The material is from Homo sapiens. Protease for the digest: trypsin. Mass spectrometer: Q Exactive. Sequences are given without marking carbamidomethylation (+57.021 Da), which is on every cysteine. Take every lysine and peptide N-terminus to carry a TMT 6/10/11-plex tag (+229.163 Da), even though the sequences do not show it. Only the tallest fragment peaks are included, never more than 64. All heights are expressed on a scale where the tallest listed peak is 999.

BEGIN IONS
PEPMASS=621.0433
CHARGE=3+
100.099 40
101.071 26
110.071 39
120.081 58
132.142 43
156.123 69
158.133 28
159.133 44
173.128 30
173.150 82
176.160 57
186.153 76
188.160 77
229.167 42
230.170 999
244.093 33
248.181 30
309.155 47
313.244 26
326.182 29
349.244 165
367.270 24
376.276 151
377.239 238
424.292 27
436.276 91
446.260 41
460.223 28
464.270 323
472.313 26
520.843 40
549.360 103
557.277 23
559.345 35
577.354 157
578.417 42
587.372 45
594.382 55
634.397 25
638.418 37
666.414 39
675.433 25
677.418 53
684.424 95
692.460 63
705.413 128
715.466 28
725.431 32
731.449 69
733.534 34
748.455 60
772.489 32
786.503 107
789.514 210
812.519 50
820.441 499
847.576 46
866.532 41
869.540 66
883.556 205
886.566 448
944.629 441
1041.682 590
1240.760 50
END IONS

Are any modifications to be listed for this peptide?
Negative.

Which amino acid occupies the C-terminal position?
It is lysine (K).

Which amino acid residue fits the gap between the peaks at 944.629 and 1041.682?
The distance between the peaks is 97.053, which fits the residue mass of proline (P), 97.053.

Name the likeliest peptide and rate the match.
FSLQDPPNKK
Confidence: 99%
Could also be: none

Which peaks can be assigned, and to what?
y1+ = 376.276, y2+ = 733.534, y2++ = 367.270, y3+ = 847.576, y3++ = 424.292, y4+ = 944.629, y5+ = 1041.682, b1+ = 377.239, b2+ = 464.270, b3+ = 577.354, b4+ = 705.413, b5+ = 820.441, b2-H2O+ = 446.260, b3-H2O+ = 559.345, a1+ = 349.244, a2+ = 436.276, a3+ = 549.360, a4+ = 677.418, int QD = 244.093, int PPN = 309.155, int PPNK = 666.414, imm(Q) = 101.071, imm(F) = 120.081, intact tag = 230.170

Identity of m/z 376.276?
At m/z 376.276: y1+, corresponding to the last residue (K), charge 1+.

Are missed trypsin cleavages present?
1 missed: after K9.

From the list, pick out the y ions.
y1, y2, y3, y4 and y5.